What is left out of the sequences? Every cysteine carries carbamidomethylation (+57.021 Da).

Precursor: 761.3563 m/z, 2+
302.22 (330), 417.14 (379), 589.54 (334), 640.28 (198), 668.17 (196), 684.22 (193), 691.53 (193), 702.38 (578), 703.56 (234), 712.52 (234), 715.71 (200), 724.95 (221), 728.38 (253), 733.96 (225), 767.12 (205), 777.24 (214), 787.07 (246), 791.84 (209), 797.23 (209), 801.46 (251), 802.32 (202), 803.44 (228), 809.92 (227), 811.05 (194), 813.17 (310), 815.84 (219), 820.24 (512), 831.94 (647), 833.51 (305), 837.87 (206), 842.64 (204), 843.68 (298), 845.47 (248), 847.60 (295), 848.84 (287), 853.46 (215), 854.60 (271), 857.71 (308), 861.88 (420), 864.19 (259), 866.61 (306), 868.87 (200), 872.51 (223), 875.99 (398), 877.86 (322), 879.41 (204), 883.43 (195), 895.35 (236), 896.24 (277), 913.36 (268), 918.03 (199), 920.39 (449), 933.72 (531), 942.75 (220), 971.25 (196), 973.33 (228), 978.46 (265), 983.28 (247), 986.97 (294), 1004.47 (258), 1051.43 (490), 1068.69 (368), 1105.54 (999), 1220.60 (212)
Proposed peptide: DANGISYVLATDPDA [99%]
Monoisotopic mass: 1520.6995 Da
Share of listed intensity explained: 29%
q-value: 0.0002
Organism: Schizosaccharomyces pombe
Measured neutral mass: 1520.698 Da
Order not fixed by the main ion series: D1-I5, S6-Y7, P13-A15
Fragment ions: 302.22: y3 | 417.14: y4 | 589.54: y6 | 702.38: y7 | 801.46: y8 | 1051.43: y10 | 820.24: b8 | 933.72: b9 | 1004.47: b10 | 1105.54: b11 | 1220.60: b12 | 803.44: b8-17 | 703.56: y7+i

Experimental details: The sample originates from Schizosaccharomyces pombe OY26. Sample details: strain: oy26; material: whole cell lysate; extract: in-gel digest with AspN. The proteins underwent Asp-N digestion. Tandem mass spectra were obtained on LTQ Orbitrap Elite by means of CID fragmentation. The fragment scans are low resolution (about ±0.5 m/z).